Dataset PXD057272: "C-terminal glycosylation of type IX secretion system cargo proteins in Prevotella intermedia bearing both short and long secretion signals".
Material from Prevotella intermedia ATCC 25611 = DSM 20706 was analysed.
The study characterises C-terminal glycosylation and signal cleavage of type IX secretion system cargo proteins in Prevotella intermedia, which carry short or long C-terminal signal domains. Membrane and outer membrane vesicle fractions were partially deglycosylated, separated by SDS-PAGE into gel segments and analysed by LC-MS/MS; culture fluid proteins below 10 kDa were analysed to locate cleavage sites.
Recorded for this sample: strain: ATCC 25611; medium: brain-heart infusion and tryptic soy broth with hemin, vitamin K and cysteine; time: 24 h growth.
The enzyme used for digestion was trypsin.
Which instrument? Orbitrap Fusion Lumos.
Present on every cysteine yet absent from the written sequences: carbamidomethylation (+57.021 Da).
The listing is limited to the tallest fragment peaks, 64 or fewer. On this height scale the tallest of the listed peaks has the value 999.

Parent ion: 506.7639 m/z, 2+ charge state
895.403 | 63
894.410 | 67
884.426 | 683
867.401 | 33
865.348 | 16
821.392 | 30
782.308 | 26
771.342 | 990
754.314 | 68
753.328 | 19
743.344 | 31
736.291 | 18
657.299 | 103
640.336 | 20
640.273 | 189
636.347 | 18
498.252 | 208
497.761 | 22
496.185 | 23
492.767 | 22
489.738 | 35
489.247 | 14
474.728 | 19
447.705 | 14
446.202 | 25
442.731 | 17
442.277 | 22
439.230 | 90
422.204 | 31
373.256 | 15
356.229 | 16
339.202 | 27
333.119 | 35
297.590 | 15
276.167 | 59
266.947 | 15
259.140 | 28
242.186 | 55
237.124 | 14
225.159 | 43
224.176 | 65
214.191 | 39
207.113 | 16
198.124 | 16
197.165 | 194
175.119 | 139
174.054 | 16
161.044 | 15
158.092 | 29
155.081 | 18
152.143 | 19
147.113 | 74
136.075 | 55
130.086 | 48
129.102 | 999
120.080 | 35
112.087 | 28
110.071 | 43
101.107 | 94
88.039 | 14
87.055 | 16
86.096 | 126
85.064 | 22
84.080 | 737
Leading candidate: KINW[+31.9898]YTR
Confidence: strong
Alternative assignments: -
Modified residues: dioxidation on W4
Molecular formula: C46H69N13O13
Theoretical neutral mass: 1011.5138 Da
Mass error: -0.5 ppm
Intensity explained: 67%
Bonds covered: 6 of 6
From protein: Protein translocase subunit SecY (secY, A0A0H5B617)
Location: 113-119
Organism: Prevotella intermedia
Precursor neutral mass: 1011.513 Da
Peak labels:
771.34 → y5
84.08 → imm K-NH3
884.43 → y6
498.25 → parent-NH3++
640.27 → y4-NH3
175.12 → y1
86.10 → imm L/I
657.30 → y4
101.11 → a1
439.23 → y3
754.31 → y5-NH3
224.18 → b2-H2O
276.17 → y2
242.19 → b2
136.08 → imm Y
225.16 → b2-NH3
214.19 → a2
333.12 → internal NW[+31.9898]
867.40 → y6-NH3
422.20 → y3-NH3
158.09 → y1-NH3
259.14 → y2-NH3
112.09 → imm R-NH3
339.20 → b3-NH3
446.20 → internal INW[+31.9898]
496.19 → internal NW[+31.9898]Y
497.76 → parent-H2O++
753.33 → y5-H2O
87.06 → imm N
356.23 → b3